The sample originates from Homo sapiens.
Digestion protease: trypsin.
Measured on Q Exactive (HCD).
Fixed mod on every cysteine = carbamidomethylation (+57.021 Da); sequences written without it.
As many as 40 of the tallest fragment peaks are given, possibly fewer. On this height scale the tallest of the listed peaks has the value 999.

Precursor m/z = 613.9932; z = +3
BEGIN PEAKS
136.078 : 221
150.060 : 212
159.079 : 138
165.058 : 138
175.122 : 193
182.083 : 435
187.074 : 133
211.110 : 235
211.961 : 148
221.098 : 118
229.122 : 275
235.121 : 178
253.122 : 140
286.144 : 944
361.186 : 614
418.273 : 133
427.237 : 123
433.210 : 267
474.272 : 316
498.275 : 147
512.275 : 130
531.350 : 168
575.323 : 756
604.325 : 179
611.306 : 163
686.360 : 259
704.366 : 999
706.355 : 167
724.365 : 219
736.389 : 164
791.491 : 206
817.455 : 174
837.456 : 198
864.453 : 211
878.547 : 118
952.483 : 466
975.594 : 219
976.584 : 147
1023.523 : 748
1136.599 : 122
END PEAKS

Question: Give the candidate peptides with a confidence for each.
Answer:
1. DASVHTLLDALETLGER | 99%

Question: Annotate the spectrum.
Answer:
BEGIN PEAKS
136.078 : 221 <unassigned>
150.060 : 212 <unassigned>
159.079 : 138 <a2>
165.058 : 138 <unassigned>
175.122 : 193 <y1>
182.083 : 435 <unassigned>
187.074 : 133 <b2>
211.110 : 235 <unassigned>
211.961 : 148 <unassigned>
221.098 : 118 <unassigned>
229.122 : 275 <y4-NH3^2>
235.121 : 178 <unassigned>
253.122 : 140 <unassigned>
286.144 : 944 <unassigned>
361.186 : 614 <y3>
418.273 : 133 <unassigned>
427.237 : 123 <unassigned>
433.210 : 267 <unassigned>
474.272 : 316 <y4>
498.275 : 147 <unassigned>
512.275 : 130 <unassigned>
531.350 : 168 <unassigned>
575.323 : 756 <y5>
604.325 : 179 <unassigned>
611.306 : 163 <unassigned>
686.360 : 259 <y6-H2O>
704.366 : 999 <y6>
706.355 : 167 <b7-H2O>
724.365 : 219 <b7>
736.389 : 164 <unassigned>
791.491 : 206 <unassigned>
817.455 : 174 <y7>
837.456 : 198 <b8>
864.453 : 211 <unassigned>
878.547 : 118 <unassigned>
952.483 : 466 <b9>
975.594 : 219 <unassigned>
976.584 : 147 <unassigned>
1023.523 : 748 <b10>
1136.599 : 122 <b11>
END PEAKS

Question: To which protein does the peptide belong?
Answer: Tumor necrosis factor receptor superfamily member 10B (TNFRSF10B, O14763), residues 396 to 412.

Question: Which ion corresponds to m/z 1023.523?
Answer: The signal at m/z 1023.523 is annotated b10: the first 10 residues (DASVHTLLDA), charge 1+.